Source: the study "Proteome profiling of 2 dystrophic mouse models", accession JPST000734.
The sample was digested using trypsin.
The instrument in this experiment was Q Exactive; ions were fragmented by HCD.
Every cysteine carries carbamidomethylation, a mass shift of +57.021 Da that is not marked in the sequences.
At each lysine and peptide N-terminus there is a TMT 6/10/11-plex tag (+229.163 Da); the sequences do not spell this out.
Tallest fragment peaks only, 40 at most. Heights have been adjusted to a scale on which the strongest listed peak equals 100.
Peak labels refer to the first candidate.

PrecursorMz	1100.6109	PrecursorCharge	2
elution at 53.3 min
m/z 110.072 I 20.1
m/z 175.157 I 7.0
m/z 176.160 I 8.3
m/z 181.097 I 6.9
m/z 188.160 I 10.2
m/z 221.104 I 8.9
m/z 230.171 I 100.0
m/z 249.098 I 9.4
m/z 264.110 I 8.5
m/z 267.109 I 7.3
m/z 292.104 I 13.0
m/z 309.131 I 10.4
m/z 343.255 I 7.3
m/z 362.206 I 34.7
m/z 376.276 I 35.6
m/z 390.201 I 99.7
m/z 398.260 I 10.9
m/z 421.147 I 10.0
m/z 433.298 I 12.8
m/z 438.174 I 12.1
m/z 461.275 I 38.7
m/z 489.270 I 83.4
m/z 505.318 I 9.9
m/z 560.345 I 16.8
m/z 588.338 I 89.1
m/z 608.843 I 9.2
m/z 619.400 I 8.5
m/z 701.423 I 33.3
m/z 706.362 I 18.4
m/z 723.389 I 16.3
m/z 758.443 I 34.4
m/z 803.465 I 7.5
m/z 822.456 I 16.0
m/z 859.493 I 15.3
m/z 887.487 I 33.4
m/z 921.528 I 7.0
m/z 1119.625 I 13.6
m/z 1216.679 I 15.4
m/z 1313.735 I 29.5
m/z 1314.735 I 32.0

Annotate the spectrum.
376.28 (y1), 505.32 (y2), 723.39 (y3), 822.46 (y4), 921.53 (y5), 1119.63 (y7), 1216.68 (y8), 608.84 (y8++), 1313.74 (y9), 390.20 (b1), 489.27 (b2), 588.34 (b3), 701.42 (b4), 758.44 (b5), 887.49 (b6), 706.36 (y3-NH3), 362.21 (a1), 461.28 (a2), 560.35 (a3), 859.49 (a6), 230.17 (cleaved tag), 1314.74 (y9 iso1)

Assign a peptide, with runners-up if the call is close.
CVVLGEPPPTVVW[Dioxidation]EK 90%

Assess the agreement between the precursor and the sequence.
+2.6 ppm, based on a calculated m/z of 1100.6080.

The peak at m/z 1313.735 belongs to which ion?
m/z 1313.735 is due to y9, that is, the last 9 residues (PPPTVVWEK), charge 1+.

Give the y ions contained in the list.
y1, y2, y3, y4, y5, y7, y8 and y9.

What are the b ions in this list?
b1, b2, b3, b4, b5 and b6.